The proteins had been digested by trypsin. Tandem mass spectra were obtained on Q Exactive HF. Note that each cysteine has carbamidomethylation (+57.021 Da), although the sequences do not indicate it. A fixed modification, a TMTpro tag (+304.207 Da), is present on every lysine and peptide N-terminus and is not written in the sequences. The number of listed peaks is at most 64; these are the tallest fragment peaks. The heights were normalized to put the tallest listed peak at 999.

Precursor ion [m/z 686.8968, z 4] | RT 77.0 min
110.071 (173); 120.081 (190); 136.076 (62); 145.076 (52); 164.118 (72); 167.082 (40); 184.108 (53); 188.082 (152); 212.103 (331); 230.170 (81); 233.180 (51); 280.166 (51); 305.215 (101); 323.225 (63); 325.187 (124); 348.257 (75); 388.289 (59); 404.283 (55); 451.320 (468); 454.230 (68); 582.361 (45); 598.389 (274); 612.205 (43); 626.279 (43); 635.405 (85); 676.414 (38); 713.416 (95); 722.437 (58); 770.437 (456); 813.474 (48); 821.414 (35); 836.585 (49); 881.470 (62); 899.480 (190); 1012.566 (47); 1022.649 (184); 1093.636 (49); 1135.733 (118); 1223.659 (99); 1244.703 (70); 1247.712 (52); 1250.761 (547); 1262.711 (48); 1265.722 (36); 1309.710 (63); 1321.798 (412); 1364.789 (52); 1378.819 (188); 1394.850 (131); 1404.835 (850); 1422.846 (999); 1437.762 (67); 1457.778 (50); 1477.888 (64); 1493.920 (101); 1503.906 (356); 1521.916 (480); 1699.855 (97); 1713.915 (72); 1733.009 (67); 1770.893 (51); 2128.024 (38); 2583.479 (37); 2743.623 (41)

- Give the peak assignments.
  120.081 = Imm-F, 184.108 = internal PN-CO, 212.103 = internal PN, 305.215 = cleaved tag, 325.187 = internal PNL, 404.283 = b1, 451.320 = y1, 454.230 = internal PNLE, 598.389 = y2, 626.279 = internal PNLEGD, 713.416 = y3, 770.437 = y4, 836.585 = b2, 881.470 = y5-H2O, 899.480 = y5, 1012.566 = y6, 1022.649 = b4, 1135.733 = b5, 1223.659 = y8, 1250.761 = b6, 1321.798 = b7, 1394.850 = a8, 1404.835 = b8-H2O, 1422.846 = b8, 1493.920 = a9, 1503.906 = b9-H2O, 1521.916 = b9, 1733.009 = b11

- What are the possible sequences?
  VKGELDATVPNLEGDFK, 0.99